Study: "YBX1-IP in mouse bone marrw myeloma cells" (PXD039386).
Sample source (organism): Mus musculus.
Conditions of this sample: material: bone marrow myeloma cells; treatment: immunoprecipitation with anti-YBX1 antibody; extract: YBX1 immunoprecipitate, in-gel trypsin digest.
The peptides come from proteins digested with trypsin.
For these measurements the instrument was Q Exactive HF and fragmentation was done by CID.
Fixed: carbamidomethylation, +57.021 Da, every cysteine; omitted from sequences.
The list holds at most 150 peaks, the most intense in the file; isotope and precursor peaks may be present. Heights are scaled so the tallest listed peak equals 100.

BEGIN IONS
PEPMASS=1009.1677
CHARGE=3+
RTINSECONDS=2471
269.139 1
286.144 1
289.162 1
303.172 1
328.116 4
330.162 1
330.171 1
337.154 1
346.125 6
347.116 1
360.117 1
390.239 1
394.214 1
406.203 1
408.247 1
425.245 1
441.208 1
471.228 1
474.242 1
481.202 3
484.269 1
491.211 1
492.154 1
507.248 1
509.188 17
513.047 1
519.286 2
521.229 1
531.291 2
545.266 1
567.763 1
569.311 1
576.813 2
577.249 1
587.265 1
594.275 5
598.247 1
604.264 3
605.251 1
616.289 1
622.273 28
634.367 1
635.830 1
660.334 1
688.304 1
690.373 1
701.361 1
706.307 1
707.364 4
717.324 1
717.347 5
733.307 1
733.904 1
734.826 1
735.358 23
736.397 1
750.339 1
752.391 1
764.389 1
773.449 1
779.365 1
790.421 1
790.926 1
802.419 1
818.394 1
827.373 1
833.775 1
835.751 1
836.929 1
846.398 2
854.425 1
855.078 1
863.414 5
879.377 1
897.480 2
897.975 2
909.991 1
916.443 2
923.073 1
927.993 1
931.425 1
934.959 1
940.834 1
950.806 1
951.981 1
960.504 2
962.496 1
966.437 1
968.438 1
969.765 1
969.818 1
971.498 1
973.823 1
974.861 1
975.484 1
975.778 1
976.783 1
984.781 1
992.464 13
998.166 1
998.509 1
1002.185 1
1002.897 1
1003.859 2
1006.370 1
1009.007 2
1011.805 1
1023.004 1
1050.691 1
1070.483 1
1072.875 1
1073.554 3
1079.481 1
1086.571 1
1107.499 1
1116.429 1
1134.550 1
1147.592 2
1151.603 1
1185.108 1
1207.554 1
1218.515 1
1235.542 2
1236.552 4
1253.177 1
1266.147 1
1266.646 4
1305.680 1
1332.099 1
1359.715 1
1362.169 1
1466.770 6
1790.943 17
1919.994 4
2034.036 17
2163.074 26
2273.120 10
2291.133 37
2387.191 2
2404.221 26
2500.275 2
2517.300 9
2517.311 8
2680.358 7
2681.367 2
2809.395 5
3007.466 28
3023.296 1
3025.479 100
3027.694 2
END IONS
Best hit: DTEYLLQENEPNLSLDQHLLEDLQR (0.99)
Modified residues: none
Share of listed intensity explained: 75%
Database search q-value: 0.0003
Source protein: ATP-dependent DNA/RNA helicase DHX36 (Dhx36, B2RQS6)
Location: 158-182
Measured neutral mass: 3024.481 Da
Residues whose order the peaks leave open: D1-T2, P11-N12, Q17-H18, D22-L23, Q24-R25
Explained peaks:
b3-H2O+ 328.116
b3+ 346.125
int. YLL 390.239
int. TEYL 507.248
b4+ 509.188
int. EYLL 519.286
y4+ 531.291
a5+ 594.275
b5-H2O+ 604.264
b5+ 622.273
y5+ 660.334
y11++ 690.373
a6+ 707.364
b6-H2O+ 717.347
b6+ 735.358
y13++ 790.421
b7-NH3+ 846.398
b7+ 863.414
y16-NH3++ 951.981
y16++ 960.504
b8+ 992.464
b18++ 1070.483
y9+ 1151.603
a10+ 1207.554
b10-NH3+ 1218.515
b10+ 1235.542
y10+ 1266.646
b23++ 1362.169
y12+ 1466.770
y15+ 1790.943
y16+ 1919.994
y17+ 2034.036
y18+ 2163.074
y19-H2O+ 2273.120
y19+ 2291.133
y20-NH3+ 2387.191
y20+ 2404.221
y21-NH3+ 2500.275
y21+ 2517.300
y22+ 2680.358
y22+ isotope 2681.367
y23+ 2809.395
prec+ 3025.479